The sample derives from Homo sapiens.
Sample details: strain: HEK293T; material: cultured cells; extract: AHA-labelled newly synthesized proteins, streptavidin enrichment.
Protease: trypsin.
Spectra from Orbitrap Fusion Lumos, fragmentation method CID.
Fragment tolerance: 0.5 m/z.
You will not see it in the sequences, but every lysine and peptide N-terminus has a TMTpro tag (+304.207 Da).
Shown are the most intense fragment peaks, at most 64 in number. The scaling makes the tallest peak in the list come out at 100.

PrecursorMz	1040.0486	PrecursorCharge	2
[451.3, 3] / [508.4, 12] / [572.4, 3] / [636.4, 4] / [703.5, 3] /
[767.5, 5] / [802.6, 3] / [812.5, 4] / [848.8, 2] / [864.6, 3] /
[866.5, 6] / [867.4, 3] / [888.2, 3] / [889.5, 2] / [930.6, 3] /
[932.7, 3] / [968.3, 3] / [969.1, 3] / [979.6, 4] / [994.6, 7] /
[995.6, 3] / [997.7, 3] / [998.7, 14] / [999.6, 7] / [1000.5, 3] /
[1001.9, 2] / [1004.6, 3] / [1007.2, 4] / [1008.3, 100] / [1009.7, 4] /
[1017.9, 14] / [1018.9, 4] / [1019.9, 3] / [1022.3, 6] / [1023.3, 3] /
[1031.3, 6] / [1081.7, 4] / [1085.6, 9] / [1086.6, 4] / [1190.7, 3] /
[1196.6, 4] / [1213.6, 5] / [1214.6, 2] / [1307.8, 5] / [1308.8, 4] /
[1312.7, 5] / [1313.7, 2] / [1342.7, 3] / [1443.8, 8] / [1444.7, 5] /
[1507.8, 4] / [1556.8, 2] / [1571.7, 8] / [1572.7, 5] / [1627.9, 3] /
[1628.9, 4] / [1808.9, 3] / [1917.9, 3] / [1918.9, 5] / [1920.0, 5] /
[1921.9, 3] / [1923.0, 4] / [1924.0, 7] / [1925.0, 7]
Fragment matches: 451.3 -> y1+, 508.4 -> y2+, 636.4 -> b3+, 767.5 -> b4+, 866.5 -> b5+, 867.4 -> b5+ isotope, 994.6 -> b6+, 995.6 -> b6+ isotope, 998.7 -> y6+, 999.6 -> y6+ isotope, 1081.7 -> b7+, 1085.6 -> y7+, 1086.6 -> y7+ isotope, 1196.6 -> y8-NH3+, 1213.6 -> y8+, 1214.6 -> y8+ isotope, 1312.7 -> y9+, 1313.7 -> y9+ isotope, 1443.8 -> y10+, 1444.7 -> y10+ isotope, 1556.8 -> y11+, 1571.7 -> b11+, 1572.7 -> b11+ isotope, 1627.9 -> y12+, 1628.9 -> b12+
Call: M(ox)AIMVQSPMFDGK (high, 99%)
Modified residues: oxidation on M1
Formula: C79[13C]14H153N17[15N]4O25S3
Calculated monoisotopic mass: 2078.0860 Da
Explained intensity: 35%
Source protein: Poly [ADP-ribose] polymerase 1 (PARP1, P09874)
Position in protein: 35-47
Protein's organism: Homo sapiens
Residues whose order the peaks leave open: P8-D11